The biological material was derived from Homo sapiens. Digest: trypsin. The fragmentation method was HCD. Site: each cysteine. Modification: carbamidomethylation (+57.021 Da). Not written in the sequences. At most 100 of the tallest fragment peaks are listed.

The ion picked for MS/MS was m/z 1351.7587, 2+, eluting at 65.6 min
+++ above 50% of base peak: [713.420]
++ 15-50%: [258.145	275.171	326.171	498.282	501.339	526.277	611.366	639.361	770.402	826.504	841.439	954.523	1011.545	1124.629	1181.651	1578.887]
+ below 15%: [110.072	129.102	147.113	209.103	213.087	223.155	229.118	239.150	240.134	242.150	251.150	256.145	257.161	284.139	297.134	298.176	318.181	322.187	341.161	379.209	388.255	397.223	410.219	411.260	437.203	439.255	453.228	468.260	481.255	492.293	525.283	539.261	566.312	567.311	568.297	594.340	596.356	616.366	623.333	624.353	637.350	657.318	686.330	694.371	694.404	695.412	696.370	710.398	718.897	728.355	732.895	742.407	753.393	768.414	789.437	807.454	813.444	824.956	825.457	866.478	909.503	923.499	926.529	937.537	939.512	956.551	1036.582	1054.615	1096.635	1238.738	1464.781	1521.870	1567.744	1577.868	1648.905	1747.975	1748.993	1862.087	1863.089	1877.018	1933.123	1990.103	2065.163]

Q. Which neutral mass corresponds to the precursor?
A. From (m/z − 1.00728) × 2 we get 2701.503 Da.

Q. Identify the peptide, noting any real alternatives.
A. FGLAHLMALGLGPWLAVEIPDLIQK, high, 99%

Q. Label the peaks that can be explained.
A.
110.072,imm. H
129.102,y1-H2O
147.113,y1
209.103,internal AH
213.087,internal PD
223.155,internal HL-CO
229.118,internal VE
242.150,internal IQ
251.150,internal HL
256.145,internal PW-CO
257.161,y2-H2O
258.145,y2-NH3
275.171,y2
284.139,internal PW
318.181,b3
322.187,internal LAH
326.171,internal IPD
341.161,internal GPW
379.209,internal GLAH
388.255,y3
397.223,internal PWL
439.255,internal VEIP
453.228,internal AHLM
468.260,internal PWLA
498.282,a5
501.339,y4
526.277,b5
567.311,internal PDLIQ
611.366,a6
616.366,y5
639.361,b6
695.412,y6-H2O
696.370,internal PWLAVE
713.420,y6
732.895,b14++
742.407,a7
770.402,b7
789.437,b15++
813.444,a8
824.956,b16++
825.457,b16++ 13C
826.504,y7
841.439,b8
926.529,a9
937.537,y8-H2O
954.523,b9
1011.545,b10
1054.615,y9
1096.635,a11
1124.629,b11
1181.651,b12
1238.738,y11
1464.781,b14
1521.870,y13
1577.868,b15
1578.887,y14
1648.905,b16
1747.975,b17
1748.993,y16
1862.087,y17
1863.089,y17 13C
1877.018,b18
1933.123,y18
1990.103,b19

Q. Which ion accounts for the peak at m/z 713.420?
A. The annotation at m/z 713.420 is y6, which stands for the last 6 residues (PDLIQK), charge 1+.